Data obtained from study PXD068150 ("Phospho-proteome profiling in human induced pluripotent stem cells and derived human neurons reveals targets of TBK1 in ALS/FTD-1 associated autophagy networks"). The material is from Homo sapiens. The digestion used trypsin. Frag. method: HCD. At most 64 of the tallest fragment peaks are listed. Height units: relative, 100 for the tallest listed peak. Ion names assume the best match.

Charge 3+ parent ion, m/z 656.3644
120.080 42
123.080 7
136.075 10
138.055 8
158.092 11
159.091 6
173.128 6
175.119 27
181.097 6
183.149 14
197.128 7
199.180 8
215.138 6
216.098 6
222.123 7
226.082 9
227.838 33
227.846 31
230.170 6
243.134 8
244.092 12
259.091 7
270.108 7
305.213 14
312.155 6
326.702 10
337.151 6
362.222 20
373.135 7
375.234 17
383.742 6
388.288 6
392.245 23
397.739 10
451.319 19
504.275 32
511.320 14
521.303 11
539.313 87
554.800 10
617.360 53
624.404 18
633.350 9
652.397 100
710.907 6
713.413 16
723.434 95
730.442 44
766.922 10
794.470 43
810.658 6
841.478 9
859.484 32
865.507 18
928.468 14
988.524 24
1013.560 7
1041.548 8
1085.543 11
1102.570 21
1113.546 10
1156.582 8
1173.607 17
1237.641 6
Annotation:
175.12: y1
375.23: y3
504.28: y4
617.36: y5
730.44: y6
859.48: y7
988.52: y8
1102.57: y9
1173.61: y10
392.25: b1
539.31: b2
652.40: b3
723.43: b4
794.47: b5
865.51: b6
1237.64: b9
158.09: y1-NH3
713.41: y6-NH3
841.48: y7-H2O
1085.54: y9-NH3
1156.58: y10-NH3
521.30: b2-H2O
511.32: a2
624.40: a3
215.14: int. EI-CO
216.10: int. NE-CO
226.08: int. NE-H2O
243.13: int. EI
244.09: int. NE
259.09: int. EE
373.14: int. NEE
120.08: imm. F
305.21: intact tag
Interpretation: (tmtpro)-SFLAAANEEILESIR 99%
Chemical formula: C81[13C]7H144N20[15N]2O28
Bond coverage: 13 of 14
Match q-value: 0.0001
Taxon: Homo sapiens
Observed mass: 1966.071 Da